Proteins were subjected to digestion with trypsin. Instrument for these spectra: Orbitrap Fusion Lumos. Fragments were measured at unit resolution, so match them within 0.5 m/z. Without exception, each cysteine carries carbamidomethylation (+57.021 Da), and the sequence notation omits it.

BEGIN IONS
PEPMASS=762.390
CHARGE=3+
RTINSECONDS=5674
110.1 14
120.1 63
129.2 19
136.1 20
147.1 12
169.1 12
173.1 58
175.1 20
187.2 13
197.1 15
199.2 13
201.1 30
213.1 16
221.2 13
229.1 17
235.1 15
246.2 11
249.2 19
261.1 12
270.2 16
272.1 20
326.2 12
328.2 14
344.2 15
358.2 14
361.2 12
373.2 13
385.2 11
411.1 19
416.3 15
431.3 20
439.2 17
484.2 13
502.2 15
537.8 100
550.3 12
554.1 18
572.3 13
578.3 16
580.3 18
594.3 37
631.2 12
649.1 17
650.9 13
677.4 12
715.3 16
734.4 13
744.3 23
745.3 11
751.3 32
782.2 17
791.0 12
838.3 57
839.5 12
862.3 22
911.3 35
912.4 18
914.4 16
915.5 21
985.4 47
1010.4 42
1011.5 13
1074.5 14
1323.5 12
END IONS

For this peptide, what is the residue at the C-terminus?
It is arginine (R).

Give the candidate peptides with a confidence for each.
LGMLHYFPDLLFSGYDIQR
P(correct): 98%

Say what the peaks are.
Imm-H 110.1; Imm-F 120.1; Imm-Y 136.1; y1 175.1; b6++ 358.2; y3 416.3; b9++ 537.8; y9++ 550.3; b10++ 594.3; b11++ 650.9; b6 715.3; y6 751.3; y7 838.3; y7 isotope 839.5; b7 862.3; y8 985.4; b9 1074.5

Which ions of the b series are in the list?
b6, b7, b9, b10 and b11.

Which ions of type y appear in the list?
y1, y3, y6, y7, y8 and y9.

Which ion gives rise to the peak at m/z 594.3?
The signal at m/z 594.3 corresponds to b10++, namely the first 10 residues (LGMLHYFPDL), charge 2+.